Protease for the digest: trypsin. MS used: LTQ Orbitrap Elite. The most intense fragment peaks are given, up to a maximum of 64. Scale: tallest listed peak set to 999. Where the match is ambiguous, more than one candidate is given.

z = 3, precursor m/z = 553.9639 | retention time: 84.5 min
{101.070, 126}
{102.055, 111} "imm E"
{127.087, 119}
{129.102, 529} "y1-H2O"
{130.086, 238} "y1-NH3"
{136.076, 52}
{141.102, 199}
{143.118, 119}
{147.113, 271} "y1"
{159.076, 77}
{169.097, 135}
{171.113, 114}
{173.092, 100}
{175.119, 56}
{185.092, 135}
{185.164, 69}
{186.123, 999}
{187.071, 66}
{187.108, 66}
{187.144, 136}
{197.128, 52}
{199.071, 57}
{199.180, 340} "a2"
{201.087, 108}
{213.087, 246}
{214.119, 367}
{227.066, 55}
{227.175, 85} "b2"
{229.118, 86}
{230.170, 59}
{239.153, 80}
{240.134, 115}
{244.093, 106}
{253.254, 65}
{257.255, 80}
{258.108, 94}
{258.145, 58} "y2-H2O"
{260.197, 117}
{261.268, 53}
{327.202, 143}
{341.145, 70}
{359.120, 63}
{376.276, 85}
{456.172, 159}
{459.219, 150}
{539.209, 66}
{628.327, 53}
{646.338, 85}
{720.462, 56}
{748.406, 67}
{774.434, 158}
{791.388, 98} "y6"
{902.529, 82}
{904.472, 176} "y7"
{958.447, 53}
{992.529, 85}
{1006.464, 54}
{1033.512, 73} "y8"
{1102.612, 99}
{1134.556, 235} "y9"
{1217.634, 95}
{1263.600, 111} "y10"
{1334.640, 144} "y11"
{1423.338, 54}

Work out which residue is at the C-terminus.
Lysine (K).

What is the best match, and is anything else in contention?
LIVAETELERTEEK
Reliability: confident

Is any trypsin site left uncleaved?
Yes; the enzyme missed 1, after R10.

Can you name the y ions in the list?
y1, y6, y7, y8, y9, y10 and y11.